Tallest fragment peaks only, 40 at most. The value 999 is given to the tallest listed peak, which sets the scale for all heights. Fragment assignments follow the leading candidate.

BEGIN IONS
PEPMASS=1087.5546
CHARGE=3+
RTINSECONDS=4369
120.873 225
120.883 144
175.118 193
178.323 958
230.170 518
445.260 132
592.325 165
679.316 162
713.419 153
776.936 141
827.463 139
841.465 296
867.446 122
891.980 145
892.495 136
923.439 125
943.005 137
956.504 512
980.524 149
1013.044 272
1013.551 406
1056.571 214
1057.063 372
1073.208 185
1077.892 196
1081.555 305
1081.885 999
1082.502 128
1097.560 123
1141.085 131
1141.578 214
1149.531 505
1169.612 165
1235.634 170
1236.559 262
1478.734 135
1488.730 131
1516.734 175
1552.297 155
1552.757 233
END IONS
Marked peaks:
- y_1 +R, 175.118
- y_6, 679.316
- y_8 +MI, 923.439
- y_10 +PE, 1149.531
- y_11 +S, 1236.559
- y_17 2+, 1097.560
- y_18 2+ +S, 1141.085
- b_3 +[+229.1629]-GSA, 445.260
- b_4 +F, 592.325
- b_7 +STS, 867.446
- b_8 +I, 980.524
- b_11 2+ +SK[+229.1629]Q, 776.936
- b_12 2+ +E, 841.465
- b_13 2+ +T, 891.980
- b_14 2+ +E, 956.504
- b_15 2+ +L, 1013.044
- b_16 2+ +S, 1056.571
- b_18 2+ +PE, 1169.612
- y_25-H2O 2+, 1478.734
- precursor-H2O 3+, 1081.555
- precursor-NH3 3+, 1081.885
- cleaved tag, 230.170
- b_15 2+ isotope, 1013.551
- b_16 2+ isotope, 1057.063
- y_18 2+ isotope, 1141.578
Assignment: [+229.1629]-GSAFSTSISK[+229.1629]QETELSPEMISSGSWR, probability 99%
Calculated monoisotopic mass: 3259.6437 Da
Explained intensity: 67%
Bond coverage: 14 of 25
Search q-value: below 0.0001
From protein: Phenylalanine--tRNA ligase alpha subunit (FARSA, Q9Y285)
Species: Homo sapiens
Observed mass: 3259.642 Da
Stretches of unproven order: G1-A3, S5-S7, K10-Q11, P17-E18, M19-I20, S21-W25

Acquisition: Sample: Homo sapiens. The study tests whether reduced nicotinamide mononucleotide (NMNH) raises NAD+ and NADH more strongly than NMN and how it affects glycolysis, the TCA cycle and cell growth. Proteomics of human cultured cells treated with NMNH or control used TMT sixplex labelling, so each run holds a mix of conditions, apparently split into HPLC fractions. Sample details: material: cultured cells. Proteins were subjected to digestion with trypsin. Instrument: Orbitrap Fusion Lumos, HCD.